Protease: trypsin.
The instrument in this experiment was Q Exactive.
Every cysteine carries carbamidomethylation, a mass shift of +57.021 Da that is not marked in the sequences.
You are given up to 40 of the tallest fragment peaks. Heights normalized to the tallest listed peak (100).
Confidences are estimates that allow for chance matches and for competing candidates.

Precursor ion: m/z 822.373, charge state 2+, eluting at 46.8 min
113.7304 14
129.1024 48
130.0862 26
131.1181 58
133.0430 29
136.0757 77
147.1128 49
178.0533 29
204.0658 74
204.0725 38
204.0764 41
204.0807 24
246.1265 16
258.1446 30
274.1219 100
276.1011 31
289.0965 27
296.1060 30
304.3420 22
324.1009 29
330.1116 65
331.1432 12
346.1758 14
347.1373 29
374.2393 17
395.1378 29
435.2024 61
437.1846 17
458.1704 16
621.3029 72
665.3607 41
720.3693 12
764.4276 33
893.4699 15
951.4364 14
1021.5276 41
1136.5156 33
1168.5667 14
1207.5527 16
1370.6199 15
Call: EAM(ox)QM(ox)GAEVYQNLK, probability 0.99
PTMs: oxidation on M3 and oxidation on M5; Molecular formula: C68H110N18O25S2; Cleavages seen: 7 of 13; Observed mass: 1642.731 Da; Order taken from the database: E1-Q4, G6-A7, Y10-Q11, N12-L13
Assignments: 147.1128 [y1+]; 374.2393 [y3+]; 665.3607 [y5+]; 764.4276 [y6+]; 893.4699 [y7+]; 1021.5276 [y9+]; 1168.5667 [y10+]; 129.1024 [y1-H2O+]; 130.0862 [y1-NH3+]; 330.1116 [b3-H2O+]; 458.1704 [b4-H2O+]; 276.1011 [internal M(ox)GA]; 347.1373 [internal AM(ox)Q]; 136.0757 [imm Y]